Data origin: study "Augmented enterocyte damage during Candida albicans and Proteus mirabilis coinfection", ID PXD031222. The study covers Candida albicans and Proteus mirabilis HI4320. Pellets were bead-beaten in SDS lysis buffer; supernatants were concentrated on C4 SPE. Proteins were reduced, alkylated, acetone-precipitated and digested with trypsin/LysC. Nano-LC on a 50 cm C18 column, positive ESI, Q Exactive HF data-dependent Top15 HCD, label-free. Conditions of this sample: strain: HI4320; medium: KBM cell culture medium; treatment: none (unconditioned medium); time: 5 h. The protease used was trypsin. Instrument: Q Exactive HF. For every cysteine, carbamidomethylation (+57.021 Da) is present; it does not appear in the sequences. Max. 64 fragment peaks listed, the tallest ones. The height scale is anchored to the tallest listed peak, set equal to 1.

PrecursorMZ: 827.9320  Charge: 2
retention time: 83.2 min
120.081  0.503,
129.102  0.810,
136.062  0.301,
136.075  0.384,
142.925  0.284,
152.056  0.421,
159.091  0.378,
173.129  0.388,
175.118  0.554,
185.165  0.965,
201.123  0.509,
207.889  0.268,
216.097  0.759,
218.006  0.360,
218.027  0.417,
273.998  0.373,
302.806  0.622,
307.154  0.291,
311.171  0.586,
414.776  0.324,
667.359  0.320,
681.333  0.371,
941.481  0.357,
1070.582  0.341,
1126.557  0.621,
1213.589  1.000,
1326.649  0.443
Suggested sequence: ISQLSGQIFSQQYR
How sure: good
Chemical formula: C73H115N21O23
Bond coverage: 6 of 13
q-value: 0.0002
From protein: DSBA-like thioredoxin domain-containing protein (PMI0343, B4EUS5)
Protein positions: 70-83
Precursor neutral mass: 1653.849 Da
Order not fixed by the main ion series: I1-S2, Q3-L4, G6-Q7, I8-F9, S10-Y13
Matched peaks: {"y1": 175.118, "y5": 681.333, "y7": 941.481, "y9": 1126.557, "y10": 1213.589, "b2": 201.123, "b3-H2O": 311.171, "a2": 173.129, "int SQ": 216.097, "imm F": 120.081, "imm Y": 136.075}